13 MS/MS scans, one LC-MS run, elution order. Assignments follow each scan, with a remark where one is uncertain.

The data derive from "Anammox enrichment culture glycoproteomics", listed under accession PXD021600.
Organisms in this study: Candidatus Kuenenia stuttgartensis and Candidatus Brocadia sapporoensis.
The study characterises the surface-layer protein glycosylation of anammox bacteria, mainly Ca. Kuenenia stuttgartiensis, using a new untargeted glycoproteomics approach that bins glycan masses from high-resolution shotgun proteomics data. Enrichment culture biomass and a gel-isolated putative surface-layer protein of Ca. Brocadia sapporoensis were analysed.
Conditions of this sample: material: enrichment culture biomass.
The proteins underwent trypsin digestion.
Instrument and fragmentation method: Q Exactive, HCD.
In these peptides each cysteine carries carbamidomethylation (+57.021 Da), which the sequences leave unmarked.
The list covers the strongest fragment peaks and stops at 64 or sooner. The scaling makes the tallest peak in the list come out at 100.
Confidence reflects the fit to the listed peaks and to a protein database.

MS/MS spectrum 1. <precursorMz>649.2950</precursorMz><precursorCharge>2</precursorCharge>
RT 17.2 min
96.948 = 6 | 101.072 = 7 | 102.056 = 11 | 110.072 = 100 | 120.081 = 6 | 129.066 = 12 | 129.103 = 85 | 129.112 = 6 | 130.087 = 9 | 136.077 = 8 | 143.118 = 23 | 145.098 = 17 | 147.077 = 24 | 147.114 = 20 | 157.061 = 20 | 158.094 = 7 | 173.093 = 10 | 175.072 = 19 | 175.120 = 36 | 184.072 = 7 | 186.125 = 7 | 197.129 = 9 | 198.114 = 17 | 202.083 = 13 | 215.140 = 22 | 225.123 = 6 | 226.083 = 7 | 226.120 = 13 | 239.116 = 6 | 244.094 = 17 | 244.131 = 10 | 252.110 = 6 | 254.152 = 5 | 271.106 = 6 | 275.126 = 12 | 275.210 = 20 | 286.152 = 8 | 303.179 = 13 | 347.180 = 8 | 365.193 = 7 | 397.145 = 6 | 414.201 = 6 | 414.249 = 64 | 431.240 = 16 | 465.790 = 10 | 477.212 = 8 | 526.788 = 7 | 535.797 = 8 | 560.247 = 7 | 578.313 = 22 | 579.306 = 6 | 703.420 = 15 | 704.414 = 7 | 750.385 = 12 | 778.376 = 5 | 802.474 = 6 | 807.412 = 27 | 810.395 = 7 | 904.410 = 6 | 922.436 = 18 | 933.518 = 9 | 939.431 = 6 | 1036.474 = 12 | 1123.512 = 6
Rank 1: SSSNS[+27.9949]GTAFQQR
Chance of being right: 90%
Other contenders: nothing close
Peak labels: 175.120 -> y1, 303.179 -> y2, 431.240 -> y3, 578.313 -> y4, 750.385 -> y6, 807.412 -> y7, 922.436 -> y8, 1036.474 -> y9, 1123.512 -> y10, 175.072 -> b2, 158.094 -> y1-NH3, 286.152 -> y2-NH3, 904.410 -> y8-H2O, 157.061 -> b2-H2O, 244.094 -> b3-H2O, 147.077 -> a2, 101.072 -> Q immonium, 120.081 -> F immonium

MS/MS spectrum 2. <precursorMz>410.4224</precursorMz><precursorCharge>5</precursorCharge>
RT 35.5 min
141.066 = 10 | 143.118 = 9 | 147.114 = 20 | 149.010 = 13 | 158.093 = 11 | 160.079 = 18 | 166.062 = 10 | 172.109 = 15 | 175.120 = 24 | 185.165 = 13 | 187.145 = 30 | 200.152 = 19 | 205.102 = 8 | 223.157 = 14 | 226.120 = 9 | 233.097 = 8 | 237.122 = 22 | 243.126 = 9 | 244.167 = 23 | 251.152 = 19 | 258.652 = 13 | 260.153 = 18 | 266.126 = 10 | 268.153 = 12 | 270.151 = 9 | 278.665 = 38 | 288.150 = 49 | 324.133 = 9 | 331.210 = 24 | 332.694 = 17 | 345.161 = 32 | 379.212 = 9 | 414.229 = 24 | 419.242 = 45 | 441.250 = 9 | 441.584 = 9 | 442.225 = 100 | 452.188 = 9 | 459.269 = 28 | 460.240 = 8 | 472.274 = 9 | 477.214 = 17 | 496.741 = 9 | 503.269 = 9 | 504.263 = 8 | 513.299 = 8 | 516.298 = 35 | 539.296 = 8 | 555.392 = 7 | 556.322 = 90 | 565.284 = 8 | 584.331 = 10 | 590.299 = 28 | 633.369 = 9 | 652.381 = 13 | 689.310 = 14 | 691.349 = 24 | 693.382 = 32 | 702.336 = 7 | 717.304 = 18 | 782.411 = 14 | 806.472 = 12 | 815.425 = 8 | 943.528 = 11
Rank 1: RMPGVGEHQIHIHPQAAR[+14.0157]
Chance of being right: 50%
Other contenders: anything else (prob. 50%)
Peak labels: 331.210 -> y3, 459.269 -> y4, 556.322 -> y5, 278.665 -> y5^2, 693.382 -> y6, 806.472 -> y7, 943.528 -> y8, 441.250 -> y11^3, 503.269 -> y13^3, 288.150 -> b2, 442.225 -> b4, 496.741 -> b9^2, 172.109 -> y1-NH3, 539.296 -> y5-NH3, 270.151 -> y5-NH3^2, 584.331 -> y10-NH3^2, 260.153 -> a2, 414.229 -> a4, 223.157 -> int(IH-CO), 226.120 -> int(PQ), 251.152 -> int(IH), 266.126 -> int(HQ), 324.133 -> int(GEH), 379.212 -> int(HQI), 452.188 -> int(GEHQ), 441.584 -> y11^3 M+1

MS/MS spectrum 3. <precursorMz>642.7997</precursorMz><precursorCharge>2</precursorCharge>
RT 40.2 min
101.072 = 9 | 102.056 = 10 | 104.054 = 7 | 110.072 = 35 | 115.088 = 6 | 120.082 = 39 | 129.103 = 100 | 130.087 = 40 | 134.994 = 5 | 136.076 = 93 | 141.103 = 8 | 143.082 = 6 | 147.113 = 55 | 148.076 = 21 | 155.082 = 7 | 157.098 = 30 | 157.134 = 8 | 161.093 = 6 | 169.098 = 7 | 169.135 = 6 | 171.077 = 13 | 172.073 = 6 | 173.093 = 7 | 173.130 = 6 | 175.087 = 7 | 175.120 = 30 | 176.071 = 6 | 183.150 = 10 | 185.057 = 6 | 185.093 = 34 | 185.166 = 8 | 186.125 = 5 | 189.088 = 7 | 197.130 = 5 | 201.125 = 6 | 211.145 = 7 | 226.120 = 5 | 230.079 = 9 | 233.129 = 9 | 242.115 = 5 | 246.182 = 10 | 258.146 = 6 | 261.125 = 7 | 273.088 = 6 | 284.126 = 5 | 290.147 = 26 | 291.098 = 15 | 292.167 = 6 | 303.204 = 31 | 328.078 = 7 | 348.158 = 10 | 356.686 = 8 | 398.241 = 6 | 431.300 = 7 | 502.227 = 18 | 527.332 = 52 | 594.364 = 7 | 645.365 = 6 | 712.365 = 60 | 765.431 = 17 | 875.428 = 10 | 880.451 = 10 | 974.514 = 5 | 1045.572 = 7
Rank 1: [+27.9949]-FDNDGNYKGVK
Chance of being right: 85%
Other contenders: anything else (prob. 15%)
Protein match: Hydrazine synthase subunit alpha (kuste2861, Q1Q0T2)
Peak labels: 147.113 -> y1, 246.182 -> y2, 303.204 -> y3, 431.300 -> y4, 594.364 -> y5, 765.431 -> y7, 880.451 -> y8, 176.071 -> b1, 291.098 -> b2, 129.103 -> y1-H2O, 130.087 -> y1-NH3, 273.088 -> b2-H2O, 148.076 -> a1, 120.082 -> F immonium, 136.076 -> Y immonium

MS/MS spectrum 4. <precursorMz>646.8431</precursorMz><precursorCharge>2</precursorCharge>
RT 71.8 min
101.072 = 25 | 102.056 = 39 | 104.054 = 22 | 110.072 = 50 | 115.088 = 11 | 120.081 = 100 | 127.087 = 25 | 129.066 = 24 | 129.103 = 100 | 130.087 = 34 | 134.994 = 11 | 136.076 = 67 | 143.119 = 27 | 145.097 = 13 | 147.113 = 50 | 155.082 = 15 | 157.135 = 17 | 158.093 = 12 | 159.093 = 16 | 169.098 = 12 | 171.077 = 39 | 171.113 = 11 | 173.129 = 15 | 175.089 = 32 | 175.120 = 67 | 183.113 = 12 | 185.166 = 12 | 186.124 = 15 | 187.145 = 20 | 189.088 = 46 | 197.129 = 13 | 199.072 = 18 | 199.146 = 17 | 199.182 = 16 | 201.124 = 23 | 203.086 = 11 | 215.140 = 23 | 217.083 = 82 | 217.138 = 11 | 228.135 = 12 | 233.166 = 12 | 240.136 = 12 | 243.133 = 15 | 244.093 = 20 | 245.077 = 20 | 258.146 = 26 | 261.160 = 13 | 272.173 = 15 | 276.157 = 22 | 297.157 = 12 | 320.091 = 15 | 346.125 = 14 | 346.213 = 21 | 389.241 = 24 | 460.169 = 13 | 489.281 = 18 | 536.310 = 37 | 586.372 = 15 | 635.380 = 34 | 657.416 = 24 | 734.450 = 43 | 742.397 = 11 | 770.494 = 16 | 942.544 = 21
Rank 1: TN[+0.9840]ENVVVFLEK
Chance of being right: 99%
Other contenders: nothing close
Peak labels: 147.113 -> y1, 276.157 -> y2, 389.241 -> y3, 536.310 -> y4, 635.380 -> y5, 734.450 -> y6, 217.083 -> b2, 346.125 -> b3, 460.169 -> b4, 129.103 -> y1-H2O, 130.087 -> y1-NH3, 258.146 -> y2-H2O, 199.072 -> b2-H2O, 189.088 -> a2, 346.213 -> int(VVF), 102.056 -> E immonium, 120.081 -> F immonium

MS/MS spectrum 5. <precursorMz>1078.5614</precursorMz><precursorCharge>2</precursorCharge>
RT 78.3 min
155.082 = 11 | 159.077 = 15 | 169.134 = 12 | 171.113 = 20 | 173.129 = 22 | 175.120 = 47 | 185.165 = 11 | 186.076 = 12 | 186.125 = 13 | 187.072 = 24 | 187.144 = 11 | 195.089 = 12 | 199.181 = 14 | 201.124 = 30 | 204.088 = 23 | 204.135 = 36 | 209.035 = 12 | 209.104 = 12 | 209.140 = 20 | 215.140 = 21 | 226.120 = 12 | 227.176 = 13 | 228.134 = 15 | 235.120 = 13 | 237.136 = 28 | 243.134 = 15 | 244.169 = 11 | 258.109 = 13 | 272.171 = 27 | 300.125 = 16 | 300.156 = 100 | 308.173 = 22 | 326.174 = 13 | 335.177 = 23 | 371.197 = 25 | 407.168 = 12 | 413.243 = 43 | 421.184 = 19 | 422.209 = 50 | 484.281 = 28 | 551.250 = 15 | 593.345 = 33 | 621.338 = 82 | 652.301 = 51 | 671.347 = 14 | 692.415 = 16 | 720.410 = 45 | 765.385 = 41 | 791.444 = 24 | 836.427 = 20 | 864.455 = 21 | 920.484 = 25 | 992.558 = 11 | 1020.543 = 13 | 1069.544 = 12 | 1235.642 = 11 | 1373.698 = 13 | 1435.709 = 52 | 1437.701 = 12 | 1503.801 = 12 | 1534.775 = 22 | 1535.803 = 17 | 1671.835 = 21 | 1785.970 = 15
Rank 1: DALLAHVAEENKVITESMGK via the M+1 peak
Chance of being right: 99%
Other contenders: nothing close
Protein match: Hemerythrin-like domain-containing protein (KsCSTR_33310, Q1Q4G9)
Peak labels: 204.135 -> y2, 335.177 -> y3, 422.209 -> y4, 551.250 -> y5, 652.301 -> y6, 765.385 -> y7, 864.455 -> y8, 992.558 -> y9, 1235.642 -> y11, 1435.709 -> y13, 1534.775 -> y14, 1671.835 -> y15, 836.427 -> y15^2, 1020.543 -> y19^2, 187.072 -> b2, 300.156 -> b3, 413.243 -> b4, 484.281 -> b5, 621.338 -> b6, 720.410 -> b7, 791.444 -> b8, 920.484 -> b9, 186.125 -> y2-H2O, 1373.698 -> b13-NH3, 159.077 -> a2, 593.345 -> a6, 692.415 -> a7, 1069.544 -> prec-NH3^2, 171.113 -> int(VA), 187.144 -> int(IT-CO), 199.181 -> int(LL-CO), 209.104 -> int(AH), 209.140 -> int(HV-CO), 215.140 -> int(IT), 227.176 -> int(LL), 237.136 -> int(HV), 308.173 -> int(AHV)

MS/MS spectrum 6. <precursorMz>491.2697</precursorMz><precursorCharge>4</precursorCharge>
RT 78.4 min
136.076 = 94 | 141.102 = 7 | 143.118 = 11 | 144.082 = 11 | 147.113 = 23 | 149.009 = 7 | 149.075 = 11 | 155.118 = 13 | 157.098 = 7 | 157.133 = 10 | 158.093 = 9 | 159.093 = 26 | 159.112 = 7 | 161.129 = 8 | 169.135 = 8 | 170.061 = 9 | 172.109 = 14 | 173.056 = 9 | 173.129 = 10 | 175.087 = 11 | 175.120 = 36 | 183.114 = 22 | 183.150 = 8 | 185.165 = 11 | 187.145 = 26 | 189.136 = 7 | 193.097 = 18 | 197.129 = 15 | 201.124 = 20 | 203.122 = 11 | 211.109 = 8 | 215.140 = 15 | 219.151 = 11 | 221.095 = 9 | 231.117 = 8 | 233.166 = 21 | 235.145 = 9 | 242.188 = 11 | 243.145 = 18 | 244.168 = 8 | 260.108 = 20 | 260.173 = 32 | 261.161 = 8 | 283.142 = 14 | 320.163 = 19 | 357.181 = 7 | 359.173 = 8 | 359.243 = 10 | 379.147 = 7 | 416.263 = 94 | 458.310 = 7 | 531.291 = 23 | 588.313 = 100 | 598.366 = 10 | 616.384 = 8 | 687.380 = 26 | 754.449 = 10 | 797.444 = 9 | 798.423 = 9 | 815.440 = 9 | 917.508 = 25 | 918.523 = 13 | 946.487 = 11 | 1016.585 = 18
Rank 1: LKLENVGYVMQVGDGVAR[+14.0157]
Chance of being right: 85%
Other contenders: anything else (prob. 15%)
Protein match: ATP synthase subunit alpha (atpA, Q1Q3H2)
Peak labels: 189.136 -> y1, 260.173 -> y2, 359.243 -> y3, 416.263 -> y4, 531.291 -> y5, 588.313 -> y6, 687.380 -> y7, 815.440 -> y8, 946.487 -> y9, 242.188 -> b2, 598.366 -> b5, 754.449 -> b7, 917.508 -> b8, 1016.585 -> b9, 172.109 -> y1-NH3, 243.145 -> y2-NH3, 798.423 -> y8-NH3, 169.135 -> b3-H2O^2, 157.098 -> int(VG), 173.056 -> int(GD), 193.097 -> int(GY-CO), 203.122 -> int(VM-CO), 221.095 -> int(GY), 231.117 -> int(VM), 260.108 -> int(MQ), 320.163 -> int(VGY), 357.181 -> int(LEN), 136.076 -> Y immonium

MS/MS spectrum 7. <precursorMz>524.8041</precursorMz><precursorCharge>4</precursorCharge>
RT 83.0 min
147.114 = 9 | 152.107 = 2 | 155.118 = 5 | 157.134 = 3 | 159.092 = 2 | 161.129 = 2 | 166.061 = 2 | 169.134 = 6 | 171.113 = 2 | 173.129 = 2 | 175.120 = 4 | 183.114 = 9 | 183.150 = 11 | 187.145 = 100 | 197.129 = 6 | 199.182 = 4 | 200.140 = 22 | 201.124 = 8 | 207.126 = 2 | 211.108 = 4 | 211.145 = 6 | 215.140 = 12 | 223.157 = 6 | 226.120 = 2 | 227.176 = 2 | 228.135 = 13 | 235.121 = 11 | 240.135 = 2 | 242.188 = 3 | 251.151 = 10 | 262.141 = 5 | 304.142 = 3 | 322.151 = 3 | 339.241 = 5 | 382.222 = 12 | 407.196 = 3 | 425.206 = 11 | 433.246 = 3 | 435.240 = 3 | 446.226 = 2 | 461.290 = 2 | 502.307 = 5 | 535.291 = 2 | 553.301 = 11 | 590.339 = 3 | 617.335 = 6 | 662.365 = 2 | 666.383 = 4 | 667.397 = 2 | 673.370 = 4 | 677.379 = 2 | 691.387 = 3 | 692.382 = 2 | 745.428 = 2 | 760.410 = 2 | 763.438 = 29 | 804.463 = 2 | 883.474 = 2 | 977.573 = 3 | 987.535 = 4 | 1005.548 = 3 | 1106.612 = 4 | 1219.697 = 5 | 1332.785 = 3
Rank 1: TINLSPHLLETLPIKYDK via the M+1 peak
Chance of being right: 98%
Other contenders: nothing close
Peak labels: 147.114 -> y1, 262.141 -> y2, 425.206 -> y3, 553.301 -> y4, 666.383 -> y5, 763.438 -> y6, 382.222 -> y6^2, 977.573 -> y8, 1106.612 -> y9, 1219.697 -> y10, 1332.785 -> y11, 215.140 -> b2, 407.196 -> y3-H2O, 535.291 -> y4-H2O, 745.428 -> y6-H2O, 197.129 -> b2-H2O, 187.145 -> a2, 173.129 -> int(LS-CO), 183.114 -> int(LS-H2O), 183.150 -> int(LP-CO), 199.182 -> int(LL-CO), 200.140 -> int(IN-CO), 201.124 -> int(LS), 207.126 -> int(PH-CO), 211.145 -> int(LP), 223.157 -> int(HL-CO), 227.176 -> int(LL), 228.135 -> int(IN), 235.121 -> int(PH), 242.188 -> int(IK), 251.151 -> int(HL), 304.142 -> int(SPH-H2O), 322.151 -> int(SPH), 339.241 -> int(PIK), 435.240 -> int(LSPH), 461.290 -> int(PHLL), 502.307 -> int(PIKY), 617.335 -> int(PIKYD)

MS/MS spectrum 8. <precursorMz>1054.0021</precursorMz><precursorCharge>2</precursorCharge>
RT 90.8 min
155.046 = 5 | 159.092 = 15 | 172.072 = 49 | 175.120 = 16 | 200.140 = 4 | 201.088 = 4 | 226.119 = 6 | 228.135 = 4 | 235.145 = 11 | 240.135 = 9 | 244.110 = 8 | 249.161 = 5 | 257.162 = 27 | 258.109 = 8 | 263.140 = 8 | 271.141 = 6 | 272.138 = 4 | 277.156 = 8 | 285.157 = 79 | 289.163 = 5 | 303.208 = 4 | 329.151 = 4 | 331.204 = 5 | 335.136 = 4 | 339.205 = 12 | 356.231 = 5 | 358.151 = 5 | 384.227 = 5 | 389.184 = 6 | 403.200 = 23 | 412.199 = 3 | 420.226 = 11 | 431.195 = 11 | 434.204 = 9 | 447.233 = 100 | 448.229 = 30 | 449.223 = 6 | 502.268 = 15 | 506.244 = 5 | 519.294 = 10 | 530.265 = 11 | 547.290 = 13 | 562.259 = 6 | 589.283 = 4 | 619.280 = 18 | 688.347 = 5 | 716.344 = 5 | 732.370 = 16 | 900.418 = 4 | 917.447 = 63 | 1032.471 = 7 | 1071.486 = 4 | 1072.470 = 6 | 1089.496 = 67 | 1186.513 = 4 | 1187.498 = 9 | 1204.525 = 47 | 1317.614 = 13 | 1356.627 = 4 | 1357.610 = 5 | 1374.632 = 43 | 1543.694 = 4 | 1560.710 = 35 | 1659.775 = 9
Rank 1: GNIYVWGLN[+0.9840]GDGQLGDGTNR
Chance of being right: 99%
Other contenders: nothing close
Peak labels: 175.120 -> y1, 289.163 -> y2, 447.233 -> y4, 562.259 -> y5, 619.280 -> y6, 732.370 -> y7, 917.447 -> y9, 1032.471 -> y10, 1089.496 -> y11, 1204.525 -> y12, 1317.614 -> y13, 1374.632 -> y14, 1560.710 -> y15, 1659.775 -> y16, 172.072 -> b2, 285.157 -> b3, 547.290 -> b5, 272.138 -> y2-NH3, 900.418 -> y9-NH3, 1071.486 -> y11-H2O, 1072.470 -> y11-NH3, 1186.513 -> y12-H2O, 1187.498 -> y12-NH3, 1356.627 -> y14-H2O, 1543.694 -> y15-NH3, 155.046 -> b2-NH3, 431.195 -> b4-NH3, 530.265 -> b5-NH3, 716.344 -> b6-NH3, 257.162 -> a3, 519.294 -> a5, 200.140 -> int(NI-CO), 228.135 -> int(NI), 235.145 -> int(YV-CO), 244.110 -> int(WG), 249.161 -> int(IY-CO), 263.140 -> int(YV), 277.156 -> int(IY), 449.223 -> int(YVW), 506.244 -> int(YVWG), 159.092 -> W immonium

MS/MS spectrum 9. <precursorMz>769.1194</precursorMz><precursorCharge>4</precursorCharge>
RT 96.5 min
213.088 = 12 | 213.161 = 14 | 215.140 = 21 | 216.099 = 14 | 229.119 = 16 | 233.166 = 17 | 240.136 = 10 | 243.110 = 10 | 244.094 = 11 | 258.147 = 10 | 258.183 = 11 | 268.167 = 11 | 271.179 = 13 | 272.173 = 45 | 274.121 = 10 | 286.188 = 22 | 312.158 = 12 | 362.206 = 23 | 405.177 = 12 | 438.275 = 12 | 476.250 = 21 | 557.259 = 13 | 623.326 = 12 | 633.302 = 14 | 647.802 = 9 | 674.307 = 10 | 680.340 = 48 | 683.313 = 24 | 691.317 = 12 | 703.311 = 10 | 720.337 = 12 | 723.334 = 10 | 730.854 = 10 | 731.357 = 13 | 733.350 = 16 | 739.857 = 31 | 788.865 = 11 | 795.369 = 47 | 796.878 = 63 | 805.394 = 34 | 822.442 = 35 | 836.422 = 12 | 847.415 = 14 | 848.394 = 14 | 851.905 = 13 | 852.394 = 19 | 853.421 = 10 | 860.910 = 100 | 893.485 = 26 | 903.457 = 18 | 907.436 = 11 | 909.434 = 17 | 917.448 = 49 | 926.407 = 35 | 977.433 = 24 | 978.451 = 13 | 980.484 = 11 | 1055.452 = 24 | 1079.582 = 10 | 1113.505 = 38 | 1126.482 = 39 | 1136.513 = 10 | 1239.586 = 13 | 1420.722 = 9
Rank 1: GAGLGGGHDEREQTLNQLLAEMDGFNSQK via the M+1 peak
Chance of being right: 99%
Other contenders: nothing close
Protein match: ATP-dependent zinc metalloprotease FtsH (ftsH, Q1Q1F6)
Peak labels: 362.206 -> y3, 476.250 -> y4, 623.326 -> y5, 312.158 -> y5^2, 680.340 -> y6, 795.369 -> y7, 926.407 -> y8, 1055.452 -> y9, 1126.482 -> y10, 1239.586 -> y11, 1136.513 -> b12, 683.313 -> b14^2, 739.857 -> b15^2, 796.878 -> b16^2, 860.910 -> b17^2, 917.448 -> b18^2, 258.147 -> y2-NH3, 674.307 -> b14-H2O^2, 730.854 -> b15-H2O^2, 851.905 -> b17-H2O^2, 852.394 -> b17-NH3^2, 215.140 -> int(TL), 216.099 -> int(SQ), 243.110 -> int(NQ), 731.357 -> b15-H2O^2 M+1

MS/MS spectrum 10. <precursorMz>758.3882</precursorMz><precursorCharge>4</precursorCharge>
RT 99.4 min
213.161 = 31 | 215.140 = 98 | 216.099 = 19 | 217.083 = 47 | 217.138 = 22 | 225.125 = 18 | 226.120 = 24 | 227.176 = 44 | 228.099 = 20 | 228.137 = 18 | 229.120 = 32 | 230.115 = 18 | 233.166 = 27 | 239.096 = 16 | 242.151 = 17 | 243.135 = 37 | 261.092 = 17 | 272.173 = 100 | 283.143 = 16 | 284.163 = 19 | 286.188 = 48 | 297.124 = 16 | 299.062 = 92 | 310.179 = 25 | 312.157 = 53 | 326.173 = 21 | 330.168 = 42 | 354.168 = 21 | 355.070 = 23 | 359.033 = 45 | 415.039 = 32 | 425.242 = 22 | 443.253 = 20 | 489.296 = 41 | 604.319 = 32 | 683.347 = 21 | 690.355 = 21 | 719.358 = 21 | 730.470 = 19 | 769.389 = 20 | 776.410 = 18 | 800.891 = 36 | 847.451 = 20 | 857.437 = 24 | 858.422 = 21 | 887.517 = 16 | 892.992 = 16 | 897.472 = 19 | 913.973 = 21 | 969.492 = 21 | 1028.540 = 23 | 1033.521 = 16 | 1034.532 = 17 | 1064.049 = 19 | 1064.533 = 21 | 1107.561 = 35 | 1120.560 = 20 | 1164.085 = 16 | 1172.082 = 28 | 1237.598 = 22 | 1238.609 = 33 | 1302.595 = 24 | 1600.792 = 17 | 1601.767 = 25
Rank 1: IIDTIMESATQLITNHQSWKDDWKR via the M+1 peak
Chance of being right: 99%
Other contenders: nothing close
Protein match: ATP phosphoribosyltransferase (hisG, Q1Q1F2)
Peak labels: 489.296 -> y3, 604.319 -> y4, 719.358 -> y5, 847.451 -> y6, 1033.521 -> y7, 1120.560 -> y8, 1600.792 -> y12, 800.891 -> y12^2, 857.437 -> y13^2, 913.973 -> y14^2, 1028.540 -> y16^2, 1064.049 -> y17^2, 1107.561 -> y18^2, 1172.082 -> y19^2, 1237.598 -> y20^2, 227.176 -> b2, 443.253 -> b4, 286.188 -> y2-NH3, 969.492 -> y15-NH3^2, 425.242 -> b4-H2O, 312.157 -> int(IDT-H2O), 330.168 -> int(IDT), 1034.532 -> y7 M+1

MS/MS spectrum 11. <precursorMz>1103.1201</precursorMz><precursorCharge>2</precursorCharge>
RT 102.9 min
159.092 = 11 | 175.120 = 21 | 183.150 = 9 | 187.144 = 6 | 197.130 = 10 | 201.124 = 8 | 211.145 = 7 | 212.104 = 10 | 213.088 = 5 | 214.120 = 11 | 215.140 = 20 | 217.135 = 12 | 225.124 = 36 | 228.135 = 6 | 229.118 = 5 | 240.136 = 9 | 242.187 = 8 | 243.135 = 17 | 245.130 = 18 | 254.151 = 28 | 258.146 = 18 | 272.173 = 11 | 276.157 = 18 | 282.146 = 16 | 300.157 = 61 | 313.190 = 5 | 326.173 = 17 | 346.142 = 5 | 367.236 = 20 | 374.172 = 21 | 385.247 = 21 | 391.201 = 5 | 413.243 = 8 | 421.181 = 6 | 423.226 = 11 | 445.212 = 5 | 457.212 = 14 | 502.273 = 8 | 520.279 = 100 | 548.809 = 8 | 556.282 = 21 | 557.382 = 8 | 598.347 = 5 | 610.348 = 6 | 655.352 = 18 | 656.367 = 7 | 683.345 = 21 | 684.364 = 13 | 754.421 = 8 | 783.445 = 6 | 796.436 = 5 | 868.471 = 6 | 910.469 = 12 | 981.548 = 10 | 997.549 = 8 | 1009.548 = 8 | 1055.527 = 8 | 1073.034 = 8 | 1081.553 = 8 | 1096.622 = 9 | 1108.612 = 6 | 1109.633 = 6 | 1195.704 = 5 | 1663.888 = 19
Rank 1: ELGIKPIDMVVVNLYPFEK via the M+1 peak
Chance of being right: 90%
Other contenders: nothing close
Peak labels: 276.157 -> y2, 423.226 -> y3, 520.279 -> y4, 683.345 -> y5, 796.436 -> y6, 910.469 -> y7, 1009.548 -> y8, 1108.612 -> y9, 1663.888 -> y14, 981.548 -> y17^2, 243.135 -> b2, 300.157 -> b3, 413.243 -> b4, 997.549 -> b9, 1096.622 -> b10, 548.809 -> b10^2, 598.347 -> b11^2, 258.146 -> y2-H2O, 502.273 -> y4-H2O, 225.124 -> b2-H2O, 282.146 -> b3-H2O, 215.140 -> a2, 385.247 -> a4, 183.150 -> int(PI-CO), 201.124 -> int(ID-CO), 211.145 -> int(PI), 214.120 -> int(VN), 217.135 -> int(PF-CO), 228.135 -> int(NL), 229.118 -> int(ID), 242.187 -> int(IK), 245.130 -> int(PF), 313.190 -> int(VVN), 326.173 -> int(PID), 374.172 -> int(PFE), 391.201 -> int(NLY), 445.212 -> int(DMVV), 457.212 -> int(PIDM), 556.282 -> int(PIDMV), 655.352 -> int(PIDMVV)

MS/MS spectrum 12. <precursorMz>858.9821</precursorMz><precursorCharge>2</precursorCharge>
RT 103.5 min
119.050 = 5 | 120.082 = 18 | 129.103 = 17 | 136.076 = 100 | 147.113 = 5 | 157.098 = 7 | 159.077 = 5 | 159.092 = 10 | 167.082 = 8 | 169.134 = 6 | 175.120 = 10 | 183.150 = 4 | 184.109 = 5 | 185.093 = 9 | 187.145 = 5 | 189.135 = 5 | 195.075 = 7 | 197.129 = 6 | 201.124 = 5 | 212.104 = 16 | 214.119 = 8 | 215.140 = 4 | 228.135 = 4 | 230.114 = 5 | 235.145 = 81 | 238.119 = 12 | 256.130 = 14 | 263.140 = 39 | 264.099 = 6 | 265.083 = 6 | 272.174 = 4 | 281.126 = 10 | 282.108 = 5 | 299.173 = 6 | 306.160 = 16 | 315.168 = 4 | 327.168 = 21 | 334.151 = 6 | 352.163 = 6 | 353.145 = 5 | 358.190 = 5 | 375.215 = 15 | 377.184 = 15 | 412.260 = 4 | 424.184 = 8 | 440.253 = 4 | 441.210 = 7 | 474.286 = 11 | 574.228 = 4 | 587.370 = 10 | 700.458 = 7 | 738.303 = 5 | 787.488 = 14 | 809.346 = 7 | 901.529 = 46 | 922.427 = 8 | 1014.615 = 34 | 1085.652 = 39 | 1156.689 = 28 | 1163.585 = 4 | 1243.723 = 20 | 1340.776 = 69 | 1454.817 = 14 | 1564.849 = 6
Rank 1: YVNPSAAINSLLVWR[+14.0157]
Chance of being right: 90%
Other contenders: nothing close
Protein match: Hydrazine synthase subunit alpha (kuste2861, Q1Q0T2)
Peak labels: 189.135 -> y1, 375.215 -> y2, 474.286 -> y3, 587.370 -> y4, 700.458 -> y5, 787.488 -> y6, 901.529 -> y7, 1014.615 -> y8, 1085.652 -> y9, 1156.689 -> y10, 1243.723 -> y11, 1340.776 -> y12, 1454.817 -> y13, 263.140 -> b2, 377.184 -> b3, 358.190 -> y2-NH3, 235.145 -> a2, 157.098 -> int(PS-CO), 159.077 -> int(SA), 167.082 -> int(PS-H2O), 184.109 -> int(NP-CO), 185.093 -> int(PS), 201.124 -> int(SL), 212.104 -> int(NP), 214.119 -> int(VN), 228.135 -> int(IN), 230.114 -> int(SAA), 238.119 -> int(PSA-H2O), 256.130 -> int(PSA), 299.173 -> int(AIN), 315.168 -> int(INS), 327.168 -> int(PSAA), 440.253 -> int(PSAAI), 136.076 -> Y immonium, 159.092 -> W immonium

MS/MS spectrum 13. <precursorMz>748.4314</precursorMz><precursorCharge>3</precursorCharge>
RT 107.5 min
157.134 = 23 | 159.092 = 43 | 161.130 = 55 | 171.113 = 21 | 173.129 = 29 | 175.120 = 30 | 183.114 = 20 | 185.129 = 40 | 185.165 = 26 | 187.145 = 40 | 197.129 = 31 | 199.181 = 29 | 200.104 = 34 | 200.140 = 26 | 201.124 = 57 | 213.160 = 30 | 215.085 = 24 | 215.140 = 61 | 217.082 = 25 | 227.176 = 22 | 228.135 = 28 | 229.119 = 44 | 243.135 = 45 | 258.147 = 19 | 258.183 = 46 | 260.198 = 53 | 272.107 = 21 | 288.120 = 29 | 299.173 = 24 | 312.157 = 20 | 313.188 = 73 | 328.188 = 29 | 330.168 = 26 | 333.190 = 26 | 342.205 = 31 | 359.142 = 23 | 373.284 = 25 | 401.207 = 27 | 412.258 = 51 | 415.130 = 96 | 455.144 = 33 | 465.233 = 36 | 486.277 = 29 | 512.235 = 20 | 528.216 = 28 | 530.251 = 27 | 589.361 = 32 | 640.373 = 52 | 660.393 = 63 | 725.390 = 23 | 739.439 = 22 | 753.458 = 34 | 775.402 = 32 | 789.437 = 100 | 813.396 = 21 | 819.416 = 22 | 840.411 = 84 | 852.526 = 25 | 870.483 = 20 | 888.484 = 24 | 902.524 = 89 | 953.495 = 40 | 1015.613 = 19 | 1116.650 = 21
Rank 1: no confident match